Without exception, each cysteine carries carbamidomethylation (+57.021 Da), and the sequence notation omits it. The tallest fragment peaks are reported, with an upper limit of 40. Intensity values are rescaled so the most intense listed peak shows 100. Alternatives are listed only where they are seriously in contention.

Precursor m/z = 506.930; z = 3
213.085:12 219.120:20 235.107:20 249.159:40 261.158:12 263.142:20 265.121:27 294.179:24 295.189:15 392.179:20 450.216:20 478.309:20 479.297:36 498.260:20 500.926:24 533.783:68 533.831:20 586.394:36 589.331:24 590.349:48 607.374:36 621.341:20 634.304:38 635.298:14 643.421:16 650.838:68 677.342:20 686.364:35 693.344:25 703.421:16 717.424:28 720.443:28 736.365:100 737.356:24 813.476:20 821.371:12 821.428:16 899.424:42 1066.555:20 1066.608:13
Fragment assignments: 500.926 (p-H2O^3+) | 533.783 (y9^2+) | 586.394 (y5) | 650.838 (y11^2+) | 677.342 (y12-H2O^2+) | 686.364 (y12^2+) | 717.424 (y6) | 1066.555 (y9)
Top candidate: FASFPDHMVIQVK
Probability correct: 90%
Calculated monoisotopic mass: 1517.7701 Da | Backbone bonds with an ion: 5 of 12 | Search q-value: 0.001 | Neutral mass: 1517.768 Da | Stretches of unproven order: S3-F4, P5-H7, V9-K13

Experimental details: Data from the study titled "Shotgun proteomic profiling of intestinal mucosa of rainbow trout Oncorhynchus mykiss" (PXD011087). Material from Oncorhynchus mykiss was analysed. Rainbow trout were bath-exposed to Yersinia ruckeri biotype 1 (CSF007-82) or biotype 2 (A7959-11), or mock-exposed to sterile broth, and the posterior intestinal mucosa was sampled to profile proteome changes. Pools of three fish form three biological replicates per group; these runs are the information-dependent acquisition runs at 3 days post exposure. Experimental condition: material: posterior intestinal mucosa; treatment: Yersinia ruckeri biotype 2 (A7959-11) bath exposure; time: 3 days post exposure; extract: FASP tryptic digest. The peptides result from digestion with trypsin. Run on TripleTOF 5600.